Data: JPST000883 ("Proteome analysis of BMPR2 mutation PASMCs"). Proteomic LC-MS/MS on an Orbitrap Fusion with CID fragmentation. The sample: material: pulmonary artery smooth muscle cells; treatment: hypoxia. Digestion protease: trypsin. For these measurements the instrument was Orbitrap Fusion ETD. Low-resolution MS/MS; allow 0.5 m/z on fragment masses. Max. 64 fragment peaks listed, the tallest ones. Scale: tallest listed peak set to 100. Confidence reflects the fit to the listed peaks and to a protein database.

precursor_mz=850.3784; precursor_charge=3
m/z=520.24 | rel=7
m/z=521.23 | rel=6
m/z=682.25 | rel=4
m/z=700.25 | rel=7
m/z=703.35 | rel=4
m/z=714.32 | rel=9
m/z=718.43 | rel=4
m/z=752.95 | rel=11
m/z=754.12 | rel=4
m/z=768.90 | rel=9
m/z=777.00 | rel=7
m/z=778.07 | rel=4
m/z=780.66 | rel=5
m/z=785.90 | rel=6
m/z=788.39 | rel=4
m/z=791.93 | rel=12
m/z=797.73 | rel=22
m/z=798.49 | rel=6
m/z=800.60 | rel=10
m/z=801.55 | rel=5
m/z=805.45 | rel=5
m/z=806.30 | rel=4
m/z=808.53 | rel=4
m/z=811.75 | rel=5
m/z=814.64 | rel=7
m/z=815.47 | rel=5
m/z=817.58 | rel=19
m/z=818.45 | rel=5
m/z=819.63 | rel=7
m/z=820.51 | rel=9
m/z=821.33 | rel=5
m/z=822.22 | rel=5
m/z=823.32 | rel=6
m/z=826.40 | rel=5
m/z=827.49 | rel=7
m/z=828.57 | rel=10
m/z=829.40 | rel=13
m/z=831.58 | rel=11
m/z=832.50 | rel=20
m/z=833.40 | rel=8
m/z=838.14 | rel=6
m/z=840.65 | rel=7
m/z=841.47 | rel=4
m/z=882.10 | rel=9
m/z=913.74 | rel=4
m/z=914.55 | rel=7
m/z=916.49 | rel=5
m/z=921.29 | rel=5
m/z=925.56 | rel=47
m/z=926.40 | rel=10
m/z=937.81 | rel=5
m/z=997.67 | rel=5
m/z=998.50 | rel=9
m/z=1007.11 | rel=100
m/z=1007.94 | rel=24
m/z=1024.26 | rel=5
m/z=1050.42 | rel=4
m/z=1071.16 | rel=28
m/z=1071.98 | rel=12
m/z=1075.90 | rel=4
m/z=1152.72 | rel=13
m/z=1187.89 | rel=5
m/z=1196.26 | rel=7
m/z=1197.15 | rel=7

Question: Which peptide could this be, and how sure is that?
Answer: SASYKYSEEANRIEEC[Carbamidomethyl]EQAER (99%)

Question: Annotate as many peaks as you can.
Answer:
520.24 → b5-NH3
700.25 → b6
752.95 → y12^2+
768.90 → y18^3+
797.73 → y19^3+
817.58 → y13^2+
882.10 → y14^2+
921.29 → y7
925.56 → y15^2+
1007.11 → y16^2+
1050.42 → y8
1071.16 → y17^2+
1152.72 → y18^2+
1196.26 → y19^2+

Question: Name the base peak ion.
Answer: At m/z 1007.11: y16^2+, corresponding to the last 16 residues (YSEEANRIEECEQAER), charge 2+.